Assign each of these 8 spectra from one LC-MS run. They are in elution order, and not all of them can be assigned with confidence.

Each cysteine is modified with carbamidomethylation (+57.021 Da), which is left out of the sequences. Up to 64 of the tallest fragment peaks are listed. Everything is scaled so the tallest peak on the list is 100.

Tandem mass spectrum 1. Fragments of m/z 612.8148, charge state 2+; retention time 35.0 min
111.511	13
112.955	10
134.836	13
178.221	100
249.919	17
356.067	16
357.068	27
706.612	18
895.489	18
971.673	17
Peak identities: 895.49 (y6+)
Leading candidate: ASGNLETK[+114.0429]YK, probability 0.50 or ASGNLETKYK[+114.0429], probability 0.05

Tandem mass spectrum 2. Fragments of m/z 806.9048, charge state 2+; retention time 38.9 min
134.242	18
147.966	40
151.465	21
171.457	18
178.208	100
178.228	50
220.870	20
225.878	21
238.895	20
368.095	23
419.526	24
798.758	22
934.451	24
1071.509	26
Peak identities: 934.45 (y8+), 1071.51 (y9+)
Leading candidate: IWK[+114.0429]HGECAQTIR, probability 0.60

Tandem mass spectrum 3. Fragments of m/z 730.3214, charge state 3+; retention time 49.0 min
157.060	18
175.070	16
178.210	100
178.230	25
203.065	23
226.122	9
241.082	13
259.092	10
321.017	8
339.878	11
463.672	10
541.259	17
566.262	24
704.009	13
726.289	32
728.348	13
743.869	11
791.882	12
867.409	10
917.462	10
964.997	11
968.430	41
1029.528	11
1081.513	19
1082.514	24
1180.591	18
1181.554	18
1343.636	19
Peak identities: 566.26 (y5+), 726.29 (y6+), 968.43 (y7+), 1081.51 (y8+), 541.26 (y8++), 1180.59 (y9+), 1343.64 (y10+), 203.07 (b2+), 791.88 (y12-NH3++), 175.07 (a2+), 241.08 (int(EE-H2O)), 259.09 (int(EE)), 1082.51 (y8+ M+1)
Leading candidate: SDEEEQQYVIK[+114.0429]CGTCTK, probability 0.90
PTMs: a diglycine remnant of ubiquitin on K11
Matched intensity: 49%
Bond coverage: 7 of 16
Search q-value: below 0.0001

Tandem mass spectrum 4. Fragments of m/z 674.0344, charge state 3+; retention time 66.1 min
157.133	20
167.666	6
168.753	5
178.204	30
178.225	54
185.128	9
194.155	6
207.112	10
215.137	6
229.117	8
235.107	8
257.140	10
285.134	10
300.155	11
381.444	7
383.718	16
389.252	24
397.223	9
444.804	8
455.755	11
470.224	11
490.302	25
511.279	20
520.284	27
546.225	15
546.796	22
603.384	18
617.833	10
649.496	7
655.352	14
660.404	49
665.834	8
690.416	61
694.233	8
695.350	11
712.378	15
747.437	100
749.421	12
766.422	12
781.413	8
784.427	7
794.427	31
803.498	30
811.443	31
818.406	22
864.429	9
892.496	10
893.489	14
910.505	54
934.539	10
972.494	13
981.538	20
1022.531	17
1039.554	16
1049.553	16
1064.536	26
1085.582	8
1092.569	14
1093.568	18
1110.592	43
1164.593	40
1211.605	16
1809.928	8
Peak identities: 389.25 (y2+), 490.30 (y3+), 603.38 (y4+), 660.40 (y5+), 747.44 (y6+), 981.54 (y8+), 655.35 (b5+), 712.38 (b6+), 811.44 (b7+), 910.51 (b8+), 455.76 (b8++), 1039.55 (b9+), 520.28 (b9++), 1110.59 (b10+), 695.35 (b6-NH3+), 794.43 (b7-NH3+), 397.22 (b7-H2O++), 892.50 (b8-H2O+), 893.49 (b8-NH3+), 1022.53 (b9-NH3+), 511.28 (b9-H2O++), 1092.57 (b10-H2O+), 1093.57 (b10-NH3+), 546.80 (b10-H2O++), 207.11 (int(AY-CO)), 215.14 (int(LT)), 229.12 (int(VE)), 235.11 (int(AY)), 300.16 (int(VEA))
Leading candidate: QLYHLGVVEAYSGLTK[+114.0429]K, probability 0.75 or QLYHLGVVEAYSGLTKK[+114.0429], probability 0.25

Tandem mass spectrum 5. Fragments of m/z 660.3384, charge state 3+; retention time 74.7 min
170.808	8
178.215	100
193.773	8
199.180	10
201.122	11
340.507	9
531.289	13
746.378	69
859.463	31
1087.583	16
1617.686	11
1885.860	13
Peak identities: 531.29 (y4+), 746.38 (y6+), 859.46 (y7+), 1087.58 (y9+), 201.12 (int(LS))
Leading candidate: QMYK[+114.0429]NLDLLSQLNER, probability 0.90
PTMs: a diglycine remnant of ubiquitin on K4
Matched intensity: 47%
Bond coverage: 4 of 14
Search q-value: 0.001

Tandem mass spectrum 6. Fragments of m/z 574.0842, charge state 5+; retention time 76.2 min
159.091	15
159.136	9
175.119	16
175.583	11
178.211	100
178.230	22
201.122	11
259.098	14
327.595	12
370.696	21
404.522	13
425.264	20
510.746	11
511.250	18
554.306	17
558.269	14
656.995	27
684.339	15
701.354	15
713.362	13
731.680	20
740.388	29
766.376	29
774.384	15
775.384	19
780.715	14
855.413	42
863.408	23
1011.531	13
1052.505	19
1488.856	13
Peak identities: 175.12 (y1+), 425.26 (y3+), 554.31 (y4+), 740.39 (y5+), 370.70 (y5++), 855.41 (y6+), 766.38 (y12++), 511.25 (y12+++), 863.41 (y14++), 159.09 (imm. W)
Leading candidate: IGNSGVEEIK[+114.0429]GHPFFEGVDWEHIR, probability 0.90
PTMs: a diglycine remnant of ubiquitin on K10
Matched intensity: 37%
Bond coverage: 7 of 23
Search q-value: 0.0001

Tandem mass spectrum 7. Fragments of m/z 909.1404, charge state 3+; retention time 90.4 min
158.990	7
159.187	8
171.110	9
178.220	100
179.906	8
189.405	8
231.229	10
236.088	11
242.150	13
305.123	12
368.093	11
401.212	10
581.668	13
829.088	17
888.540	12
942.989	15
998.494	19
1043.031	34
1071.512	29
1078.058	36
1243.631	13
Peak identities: 888.54 (y8+), 1078.06 (y19++), 171.11 (b2+), 242.15 (b3+), 998.49 (y17-NH3++), 401.21 (int(ASK[+114.0429]))
Leading candidate: GLASK[+114.0429]AAELEMELNEHSLVIDTLK, probability 0.60

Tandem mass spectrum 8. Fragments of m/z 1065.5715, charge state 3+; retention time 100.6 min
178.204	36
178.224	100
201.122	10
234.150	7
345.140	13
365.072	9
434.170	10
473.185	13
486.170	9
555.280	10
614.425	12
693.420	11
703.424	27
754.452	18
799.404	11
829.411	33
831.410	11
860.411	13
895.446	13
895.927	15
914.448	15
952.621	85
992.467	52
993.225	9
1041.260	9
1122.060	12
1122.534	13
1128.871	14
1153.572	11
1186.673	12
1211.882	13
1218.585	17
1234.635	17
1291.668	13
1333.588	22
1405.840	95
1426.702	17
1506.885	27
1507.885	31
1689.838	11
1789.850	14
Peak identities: 614.43 (y5+), 952.62 (y8+), 1405.84 (y12+), 703.42 (y12++), 1506.89 (y13+), 473.19 (b4+), 829.41 (b7+), 992.47 (b8+), 1333.59 (b11+), 1789.85 (b14+), 895.45 (b14++), 1122.06 (b18++), 201.12 (a2+), 1507.89 (y13+ M+1)
Leading candidate: DLDELSRYPEDK[+114.0429]ITPENLPQILLQLK, probability 0.90
PTMs: a diglycine remnant of ubiquitin on K12
Matched intensity: 50%
Bond coverage: 8 of 25
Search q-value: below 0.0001

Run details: The sample was taken from Homo sapiens. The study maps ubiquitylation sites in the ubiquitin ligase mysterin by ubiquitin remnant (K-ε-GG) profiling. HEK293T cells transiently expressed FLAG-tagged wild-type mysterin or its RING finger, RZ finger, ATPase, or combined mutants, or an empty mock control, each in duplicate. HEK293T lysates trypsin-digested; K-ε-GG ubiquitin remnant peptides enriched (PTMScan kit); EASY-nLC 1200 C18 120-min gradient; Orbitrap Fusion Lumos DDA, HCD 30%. The sample: strain: HEK293T; material: cells; genotype: mysterin RING finger mutant (H4014N) overexpression; extract: K-ε-GG ubiquitin remnant peptide enrichment. Cleaved with trypsin. Instrument used: Orbitrap Fusion Lumos. Fragmentation used: HCD.